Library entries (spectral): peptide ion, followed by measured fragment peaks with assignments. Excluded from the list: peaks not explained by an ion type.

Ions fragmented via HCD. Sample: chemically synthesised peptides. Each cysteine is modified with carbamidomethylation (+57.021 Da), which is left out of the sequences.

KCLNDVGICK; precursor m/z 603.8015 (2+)
BEGIN PEAKS
#1 129.102(71) <y1-H2O>
#2 130.086(5) <y1-NH3>
#3 133.043(9) <imm. C(cam)>
#4 147.113(17) <y1>
#5 271.122(5) <b2-H2O>
#6 272.106(6) <b2-NH3>
#7 274.122(4) <int. CL>
#8 289.133(18) <b2>
#9 290.117(3) <y2-NH3>
#10 307.143(60) <y2>
#11 402.216(6) <b3>
#12 420.227(4) <y3>
#13 450.734(3) <b8^2>
#14 477.249(23) <y4>
#15 499.233(3) <b4-NH3>
#16 516.260(2) <b4>
#17 539.757(17) <y9^2>
#18 576.319(35) <y5>
#19 595.294(100) <precursor-NH3^2>
#20 631.286(30) <b5>
#21 691.344(6) <y6>
#22 713.327(3) <b6-NH3>
#23 730.352(11) <b6>
#24 769.366(3) <b7-H2O>
#25 787.383(11) <b7>
#26 805.389(17) <y7>
#27 883.434(3) <b8-NH3>
#28 900.460(41) <b8>
#29 918.472(29) <y8>
#30 1060.491(14) <b9>
#31 1078.502(61) <y9>
END PEAKS
Probability correct: 0.99

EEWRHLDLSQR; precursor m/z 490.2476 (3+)
BEGIN PEAKS
#1 110.071(38) <imm. H>
#2 112.087(9) <imm. R-NH3>
#3 157.109(4) <y1-H2O>
#4 158.093(8) <y1-NH3>
#5 159.092(30) <imm. W>
#6 175.119(38) <y1>
#7 183.112(3) <int. LS-H2O>
#8 201.123(10) <int. LS>
#9 216.098(10) <int. SQ>
#10 223.155(4) <int. HL-CO>
#11 229.119(9) <int. LD>
#12 231.098(23) <a2>
#13 241.082(8) <b2-H2O>
#14 251.150(4) <int. HL>
#15 259.093(4) <b2>
#16 286.151(13) <y2-NH3>
#17 303.177(10) <y2>
#18 343.187(9) <int. WR>
#19 360.664(13) <b5-H2O^2>
#20 366.176(4) <int. HLD>
#21 369.669(5) <b5^2>
#22 373.183(11) <y3-NH3>
#23 390.209(51) <y3>
#24 417.207(3) <b6-H2O^2>
#25 434.735(10) <y7^2>
#26 472.230(3) <int. EWR>
#27 474.720(42) <b7-H2O^2>
#28 480.247(7) <int. WRH>
#29 483.725(9) <b7^2>
#30 484.241(14) <precursor-H2O^3>
#31 485.283(5) <y4-H2O>
#32 486.267(6) <y4-NH3>
#33 503.294(100) <y4>
#34 512.786(14) <y8^2>
#35 522.279(6) <int. RHLD>
#36 531.262(2) <b8-H2O^2>
#37 573.276(3) <a4>
#38 583.263(43) <b4-H2O>
#39 597.313(6) <y9-NH3^2>
#40 600.310(6) <y5-H2O>
#41 601.276(29) <b4>
#42 605.826(43) <y9^2>
#43 609.292(3) <int. EWRH>
#44 618.320(91) <y5>
#45 661.344(4) <y10-H2O^2>
#46 661.839(5) <y10-NH3^2>
#47 670.347(14) <y10^2>
#48 710.339(8) <a5>
#49 720.321(29) <b5-H2O>
#50 731.405(23) <y6>
#51 738.332(18) <b5>
#52 868.464(11) <y7>
#53 948.429(4) <b7-H2O>
#54 966.439(3) <b7>
END PEAKS
Probability correct: 0.99

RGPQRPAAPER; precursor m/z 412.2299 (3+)
BEGIN PEAKS
#1 112.087(18) <imm. R-NH3>
#2 127.086(3) <int. GP-CO>
#3 141.102(3) <int. PA-CO>
#4 155.082(3) <int. GP>
#5 157.108(8) <y1-H2O>
#6 158.093(10) <y1-NH3>
#7 169.095(5) <int. PA>
#8 175.119(73) <y1>
#9 197.104(4) <b2-NH3>
#10 199.108(3) <int. PE-CO>
#11 201.111(5) <y3^2>
#12 214.130(18) <b2>
#13 220.124(4) <b4^2>
#14 226.119(4) <int. PQ>
#15 227.102(7) <int. PE>
#16 240.134(4) <int. PAA>
#17 283.188(3) <a3>
#18 289.661(13) <b5-NH3^2>
#19 298.175(55) <b5^2>
#20 304.161(2) <y2>
#21 311.182(5) <b3>
#22 320.674(17) <y6^2>
#23 338.188(11) <b6-NH3^2>
#24 373.707(6) <b7-NH3^2>
#25 382.220(11) <b7^2>
#26 384.188(16) <y3-NH3>
#27 390.212(5) <y7-NH3^2>
#28 401.214(34) <y3>
#29 406.227(6) <precursor-H2O^3>
#30 406.555(84) <precursor-NH3^3>
#31 409.226(10) <b8-NH3^2>
#32 417.738(60) <b8^2>
#33 422.213(5) <b4-NH3>
#34 439.241(29) <b4>
#35 455.223(4) <y4-NH3>
#36 457.749(3) <b9-NH3^2>
#37 462.754(3) <y8^2>
#38 472.251(28) <y4>
#39 502.768(3) <y9-NH3^2>
#40 511.280(21) <y9^2>
#41 522.272(11) <b10-NH3^2>
#42 530.786(60) <b10^2>
#43 539.791(77) <y10^2>
#44 543.288(25) <y5>
#45 578.316(20) <b5-NH3>
#46 595.340(2) <b5>
#47 623.314(4) <y6-NH3>
#48 640.341(100) <y6>
#49 746.405(7) <b7-NH3>
#50 779.414(3) <y7-NH3>
#51 817.445(6) <b8-NH3>
END PEAKS
Probability correct: 0.99

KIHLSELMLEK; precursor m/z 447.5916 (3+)
BEGIN PEAKS
#1 110.071(39) <imm. H>
#2 129.102(70) <y1-H2O>
#3 130.086(47) <y1-NH3>
#4 147.113(65) <y1>
#5 173.129(16) <int. LS-CO>
#6 181.613(6) <b3-NH3^2>
#7 189.087(9) <int. SE-CO>
#8 199.071(7) <int. SE-H2O>
#9 201.123(6) <int. LS>
#10 215.139(14) <int. EL-CO>
#11 217.082(16) <int. SE>
#12 217.137(34) <int. LM-CO>
#13 223.155(13) <int. IH-CO>
#14 238.154(7) <b4-NH3^2>
#15 242.186(5) <b2>
#16 243.134(23) <int. EL>
#17 245.132(39) <int. LM>
#18 251.150(48) <int. IH>
#19 258.145(64) <y2-H2O>
#20 276.155(58) <y2>
#21 281.178(8) <b5-H2O^2>
#22 281.671(28) <b5-NH3^2>
#23 290.186(10) <b5^2>
#24 312.154(6) <int. LSE-H2O>
#25 320.171(5) <int. HLS-H2O>
#26 330.166(21) <int. LSE>
#27 338.183(6) <int. HLS>
#28 345.700(8) <b6-H2O^2>
#29 346.193(21) <b6-NH3^2>
#30 351.249(5) <a3>
#31 354.705(15) <b6^2>
#32 356.164(7) <int. ELM-H2O>
#33 358.215(5) <int. LML>
#34 361.235(20) <b3-H2O>
#35 362.218(56) <b3-NH3>
#36 364.234(12) <int. IHL>
#37 374.173(19) <int. ELM>
#38 379.245(62) <b3>
#39 389.239(88) <y3>
#40 402.734(11) <b7-NH3^2>
#41 411.248(18) <b7^2>
#42 441.917(6) <precursor-NH3^3>
#43 451.269(7) <int. IHLS>
#44 467.225(12) <int. HLSE>
#45 475.303(17) <b4-NH3>
#46 476.767(6) <b8^2>
#47 487.256(5) <int. ELML>
#48 492.328(12) <b4>
#49 520.280(100) <y4>
#50 550.294(15) <y9^2>
#51 579.363(6) <b5>
#52 633.363(52) <y5>
#53 680.408(6) <a6>
#54 690.395(10) <b6-H2O>
#55 691.378(30) <b6-NH3>
#56 708.403(24) <b6>
#57 744.396(11) <y6-H2O>
#58 762.407(26) <y6>
#59 804.461(21) <b7-NH3>
#60 821.489(22) <b7>
#61 831.430(5) <y7-H2O>
#62 849.439(35) <y7>
#63 935.501(6) <b8-NH3>
#64 952.529(14) <b8>
#65 962.524(9) <y8>
END PEAKS
Probability correct: 0.99